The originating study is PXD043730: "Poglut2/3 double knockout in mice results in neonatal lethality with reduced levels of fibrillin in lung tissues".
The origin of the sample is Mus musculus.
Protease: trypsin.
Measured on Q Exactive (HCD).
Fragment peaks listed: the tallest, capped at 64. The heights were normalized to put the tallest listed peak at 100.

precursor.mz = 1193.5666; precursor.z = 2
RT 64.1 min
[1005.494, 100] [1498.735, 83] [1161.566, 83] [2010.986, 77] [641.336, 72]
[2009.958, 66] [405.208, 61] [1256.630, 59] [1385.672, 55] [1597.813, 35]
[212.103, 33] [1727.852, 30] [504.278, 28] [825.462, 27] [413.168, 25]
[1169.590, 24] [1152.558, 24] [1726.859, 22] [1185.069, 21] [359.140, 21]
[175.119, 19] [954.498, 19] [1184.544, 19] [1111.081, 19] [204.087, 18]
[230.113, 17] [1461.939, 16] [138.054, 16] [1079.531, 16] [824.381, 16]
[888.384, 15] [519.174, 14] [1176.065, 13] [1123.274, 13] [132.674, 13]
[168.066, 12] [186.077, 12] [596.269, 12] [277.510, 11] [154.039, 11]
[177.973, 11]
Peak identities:
ion	m/z
y18 2+	1005.49
y13	1498.74
precursor-CH4SO 2+	1161.57
y5	641.34
y18	2009.96
y3	405.21
y11	1256.63
y12	1385.67
y14	1597.81
b3-H2O	212.10
y15 M+1	1727.85
y4	504.28
y7	825.46
int PGEE	413.17
y10	1169.59
y10-NH3	1152.56
y15	1726.86
b4-H2O	359.14
y1	175.12
y8	954.50
precursor-H2O 2+	1184.54
b3	230.11
b9-CH4SO	824.38
b9	888.38
b7-CH4SO	596.27
Peptide matches:
- GTAM(+15.99)PGEEVLESSQEALHVTER - very high
Modified residues: oxidation on M4; Theoretical neutral mass: 2385.1118 Da; Intensity explained: 77%; Backbone bonds with an ion: 14 of 21; Taxon: Mus musculus